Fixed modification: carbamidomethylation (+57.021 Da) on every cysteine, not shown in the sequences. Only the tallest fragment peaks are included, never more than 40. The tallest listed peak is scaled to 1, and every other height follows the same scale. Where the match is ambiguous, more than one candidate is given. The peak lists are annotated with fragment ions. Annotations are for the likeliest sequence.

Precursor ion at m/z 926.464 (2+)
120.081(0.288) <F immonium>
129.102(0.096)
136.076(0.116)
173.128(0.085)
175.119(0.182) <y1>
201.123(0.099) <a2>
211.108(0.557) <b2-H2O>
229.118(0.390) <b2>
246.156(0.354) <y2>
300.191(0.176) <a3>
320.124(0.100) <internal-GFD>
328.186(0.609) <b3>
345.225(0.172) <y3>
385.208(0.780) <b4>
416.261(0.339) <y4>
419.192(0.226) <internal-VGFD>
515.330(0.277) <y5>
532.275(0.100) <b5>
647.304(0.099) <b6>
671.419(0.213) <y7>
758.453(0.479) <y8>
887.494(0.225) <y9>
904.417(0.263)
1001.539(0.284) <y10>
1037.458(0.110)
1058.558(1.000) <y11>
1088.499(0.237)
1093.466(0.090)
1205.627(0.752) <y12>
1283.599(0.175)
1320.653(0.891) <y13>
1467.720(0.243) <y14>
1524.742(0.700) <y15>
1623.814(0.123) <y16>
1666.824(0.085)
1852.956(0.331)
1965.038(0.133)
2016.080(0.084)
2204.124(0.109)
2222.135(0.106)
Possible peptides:
1. (ac)-SVVGFDFGNESGVVAVAR, 99%
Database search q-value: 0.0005; Residues whose order the peaks leave open: S1-V2, G12-V13

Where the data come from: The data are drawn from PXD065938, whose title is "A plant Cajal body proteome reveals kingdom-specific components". Sampled organism(s): Nicotiana benthamiana. The enzyme used for digestion was trypsin. Processing: isotope clusters collapsed and converted to charge 1; other peaks left as measured.